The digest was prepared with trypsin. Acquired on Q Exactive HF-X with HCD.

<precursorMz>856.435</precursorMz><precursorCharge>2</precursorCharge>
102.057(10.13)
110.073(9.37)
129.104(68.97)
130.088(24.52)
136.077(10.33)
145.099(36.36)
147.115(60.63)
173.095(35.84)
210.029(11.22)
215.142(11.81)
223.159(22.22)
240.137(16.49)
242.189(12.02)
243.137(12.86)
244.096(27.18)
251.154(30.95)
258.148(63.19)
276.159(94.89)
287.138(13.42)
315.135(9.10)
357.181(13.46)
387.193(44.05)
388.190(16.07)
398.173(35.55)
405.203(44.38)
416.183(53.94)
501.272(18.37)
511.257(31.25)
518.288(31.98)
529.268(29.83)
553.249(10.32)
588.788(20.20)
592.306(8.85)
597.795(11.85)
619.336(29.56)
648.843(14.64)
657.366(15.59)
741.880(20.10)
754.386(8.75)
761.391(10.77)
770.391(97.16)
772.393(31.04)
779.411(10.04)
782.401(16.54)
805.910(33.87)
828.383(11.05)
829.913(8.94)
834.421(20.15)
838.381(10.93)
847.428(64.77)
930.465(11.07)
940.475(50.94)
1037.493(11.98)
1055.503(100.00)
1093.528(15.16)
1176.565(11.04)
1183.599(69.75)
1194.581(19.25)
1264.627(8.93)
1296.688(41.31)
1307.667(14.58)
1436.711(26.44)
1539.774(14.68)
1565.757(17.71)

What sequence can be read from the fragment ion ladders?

For the precursor at m/z 856.435 in charge state 2+, the neutral mass is 1710.855 Da.

y-ion ladder, read starting at the C-terminus, from H2O plus a proton (19.018):
y1 147.115: +128.097 = K
y2 276.159: +129.044 = E
y3 405.203: +129.044 = E
y4 518.288: +113.085 = L/I
y5 619.336: +101.048 = T
y6 782.401: +163.065 = Y
y8 940.475: +158.074 = tentatively A + S, or G + T, order unknown
y9 1055.503: +115.028 = D
y10 1183.599: +128.096 = K
y11 1296.688: +113.089 = L/I
y? 1539.774: +243.086 = tentatively D + Q, or E + N, or G + W, order unknown
Remainder from the last y ion to MH+: 172.09 = tentatively A + T, order unknown

b fragments, read from the N-terminus, starting with one proton (1.007):
b2 173.095: +172.088 = tentatively A + T, order unknown
b? 287.138: +114.043 = tentatively N, or G + G
b? 416.183: +129.045 = E
b? 529.268: +113.085 = L/I
b? 657.366: +128.098 = K
b? 772.393: +115.027 = D
b? 930.465: +158.072 = tentatively A + S, or G + T, order unknown
b? 1093.528: +163.063 = Y
b? 1194.581: +101.053 = T
b? 1307.667: +113.086 = L/I
b? 1436.711: +129.044 = E
b? 1565.757: +129.046 = E
Mass difference, last b ion to MH+ minus H2O: 128.10 = K

What the steps support is {172.088}{114.043}ELKD{158.072}YTLEEK; they leave the rest open. Any L could be I.

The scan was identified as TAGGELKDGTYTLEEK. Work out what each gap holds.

172.088 Da is TA, whose residues add up to 172.085.
114.043 Da is GG, whose residues add up to 114.043.
158.072 Da is GT, whose residues add up to 158.069.
Total: 1710.831 Da calculated, 1710.855 Da from the precursor.

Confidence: 0.99
Assigned peaks: 147.115 is y1, 276.159 is y2, 405.203 is y3, 518.288 is y4, 619.336 is y5, 782.401 is y6, 940.475 is y8, 1055.503 is y9, 1183.599 is y10, 592.306 is y10++, 1296.688 is y11, 648.843 is y11++, 741.880 is y13++, 1539.774 is y14, 770.391 is y14++, 805.910 is y15++, 173.095 is b2, 287.138 is b4, 416.183 is b5, 529.268 is b6, 657.366 is b7, 772.393 is b8, 930.465 is b10, 1093.528 is b11, 1194.581 is b12, 597.795 is b12++, 1307.667 is b13, 1436.711 is b14, 1565.757 is b15, 129.104 is y1-H2O, 130.088 is y1-NH3, 258.148 is y2-H2O, 387.193 is y3-H2O, 1037.493 is y9-H2O, 761.391 is y14-H2O++, 398.173 is b5-H2O, 511.257 is b6-H2O, 754.386 is b8-H2O, 1176.565 is b12-H2O, 588.788 is b12-H2O++, 145.099 is a2, 388.190 is a5, 501.272 is a6, 847.428 is p-H2O++, 215.142 is internal TL, 242.189 is internal LK, 243.137 is internal EL, 244.096 is internal GGE, 315.135 is internal AGGE, 357.181 is internal GGEL, 102.057 is immonium E, 136.077 is immonium Y